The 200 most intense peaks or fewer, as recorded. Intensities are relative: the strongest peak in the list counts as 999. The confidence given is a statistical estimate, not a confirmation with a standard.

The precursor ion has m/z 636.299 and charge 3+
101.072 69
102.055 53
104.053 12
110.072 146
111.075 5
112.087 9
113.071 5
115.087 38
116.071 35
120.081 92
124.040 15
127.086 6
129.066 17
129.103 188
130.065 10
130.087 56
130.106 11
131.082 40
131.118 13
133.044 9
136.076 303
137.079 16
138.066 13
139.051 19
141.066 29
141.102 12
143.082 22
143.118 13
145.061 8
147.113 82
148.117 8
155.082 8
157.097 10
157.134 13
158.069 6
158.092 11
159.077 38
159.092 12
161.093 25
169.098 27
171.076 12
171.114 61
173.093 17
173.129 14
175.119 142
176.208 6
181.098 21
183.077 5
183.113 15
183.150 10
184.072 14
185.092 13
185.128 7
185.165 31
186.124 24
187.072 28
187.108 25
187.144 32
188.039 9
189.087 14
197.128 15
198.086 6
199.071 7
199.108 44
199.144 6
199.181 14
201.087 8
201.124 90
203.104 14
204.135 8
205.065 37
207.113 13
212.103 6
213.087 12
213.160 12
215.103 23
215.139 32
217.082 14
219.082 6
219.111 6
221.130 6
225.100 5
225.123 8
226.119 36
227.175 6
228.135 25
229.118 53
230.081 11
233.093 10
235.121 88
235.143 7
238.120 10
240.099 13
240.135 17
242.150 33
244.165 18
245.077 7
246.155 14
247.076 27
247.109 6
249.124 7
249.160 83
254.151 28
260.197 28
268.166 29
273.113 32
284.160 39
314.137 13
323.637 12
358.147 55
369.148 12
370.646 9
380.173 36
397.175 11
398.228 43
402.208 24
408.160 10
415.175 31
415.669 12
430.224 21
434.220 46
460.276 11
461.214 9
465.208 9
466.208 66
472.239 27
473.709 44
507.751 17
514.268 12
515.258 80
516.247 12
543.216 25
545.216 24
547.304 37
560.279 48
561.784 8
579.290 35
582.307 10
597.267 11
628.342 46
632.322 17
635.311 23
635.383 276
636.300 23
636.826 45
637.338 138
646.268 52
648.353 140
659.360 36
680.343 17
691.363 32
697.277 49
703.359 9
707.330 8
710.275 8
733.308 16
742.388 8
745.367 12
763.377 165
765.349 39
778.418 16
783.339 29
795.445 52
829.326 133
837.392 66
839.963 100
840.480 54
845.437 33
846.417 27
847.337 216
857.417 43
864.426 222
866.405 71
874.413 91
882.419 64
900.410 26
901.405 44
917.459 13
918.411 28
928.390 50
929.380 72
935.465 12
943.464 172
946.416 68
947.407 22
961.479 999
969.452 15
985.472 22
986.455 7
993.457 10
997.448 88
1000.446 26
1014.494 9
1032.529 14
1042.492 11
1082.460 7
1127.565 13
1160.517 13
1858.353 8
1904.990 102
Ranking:
1. HPYM(ox)TSNVPTDTLC(cam)VR - 0.99
Modifications: oxidation on M4 and carbamidomethylation on C14 | Theoretical neutral mass: 1905.8713 Da | Explained intensity: 48% | Cleavages seen: 12 of 15 | From protein: RNA-binding protein (Tb11.01.5680, Q382C8) | Protein positions: 31-46 | Neutral mass: 1905.875 Da
Fragment assignments: 104.053 (imm. M), 110.072 (imm. H), 111.075 (imm. H M+1), 112.087 (imm. R-NH3), 133.044 (imm. C(cam)), 136.076 (imm. Y), 137.079 (imm. Y M+1), 158.092 (y1-NH3), 161.093 (int. TS-CO), 171.076 (int. TS-H2O), 171.114 (int. PT-CO), 175.119 (y1), 181.098 (int. PT-H2O), 187.144 (int. TL-CO), 189.087 (int. TS), 197.128 (int. VP), 199.071 (int. TD-H2O), 199.108 (int. PT), 215.139 (int. TL), 217.082 (int. TD), 235.121 (b2), 273.113 (b4^2+), 314.137 (int. PTD), 323.637 (b5^2+), 358.147 (b6-H2O^2+), 380.173 (b3-H2O), 408.160 (int. PYM(ox)), 415.175 (b7-H2O^2+), 434.220 (y3), 472.239 (y8-H2O^2+), 473.709 (b8^2+), 545.216 (b4), 547.304 (y4), 579.290 (y10-NH3^2+), 636.300 (parent^3+), 646.268 (b5), 648.353 (y5), 733.308 (b6), 745.367 (y6-H2O), 763.377 (y6), 783.339 (b7-CH4SO), 829.326 (b7-H2O), 846.417 (y7-H2O), 847.337 (b7), 864.426 (y7), 882.419 (b8-CH4SO), 918.411 (a8), 928.390 (b8-H2O), 929.380 (b8-NH3), 943.464 (y8-H2O), 946.416 (b8), 961.479 (y8)

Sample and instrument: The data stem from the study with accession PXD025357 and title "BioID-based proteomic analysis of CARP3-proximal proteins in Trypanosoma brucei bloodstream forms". Organism: Trypanosoma brucei. Experimental condition: material: cells; time: bloodstream form. The digestion used trypsin. Instrument: Q Exactive. Note that fragments of known charge are reported as if singly charged.